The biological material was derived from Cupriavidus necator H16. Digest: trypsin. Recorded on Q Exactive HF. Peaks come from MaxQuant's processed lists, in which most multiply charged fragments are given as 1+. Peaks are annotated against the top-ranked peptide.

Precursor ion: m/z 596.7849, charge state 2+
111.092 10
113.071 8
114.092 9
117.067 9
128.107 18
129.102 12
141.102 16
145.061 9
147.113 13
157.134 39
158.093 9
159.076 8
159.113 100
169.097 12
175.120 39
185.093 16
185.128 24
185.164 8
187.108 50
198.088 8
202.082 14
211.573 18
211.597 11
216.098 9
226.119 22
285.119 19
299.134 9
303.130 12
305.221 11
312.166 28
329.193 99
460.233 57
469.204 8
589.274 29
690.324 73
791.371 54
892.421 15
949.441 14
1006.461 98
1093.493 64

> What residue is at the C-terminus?
R = arginine.

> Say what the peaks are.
[(175.120, "y1"), (329.193, "y3"), (460.233, "y4"), (589.274, "y5"), (690.324, "y6"), (791.371, "y7"), (892.421, "y8"), (949.441, "y9"), (1006.461, "y10"), (1093.493, "y11"), (187.108, "b2"), (158.093, "y1-NH3"), (312.166, "y3-NH3"), (169.097, "b2-H2O"), (226.119, "b3-H2O"), (159.113, "a2"), (117.067, "internal SG-CO"), (145.061, "internal SG"), (159.076, "internal GT"), (198.088, "internal GGT-H2O"), (202.082, "internal SGG"), (216.098, "internal GGT"), (303.130, "internal SGGT")]

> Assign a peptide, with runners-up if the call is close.
#1 VSGGTTTEMPGR: 99%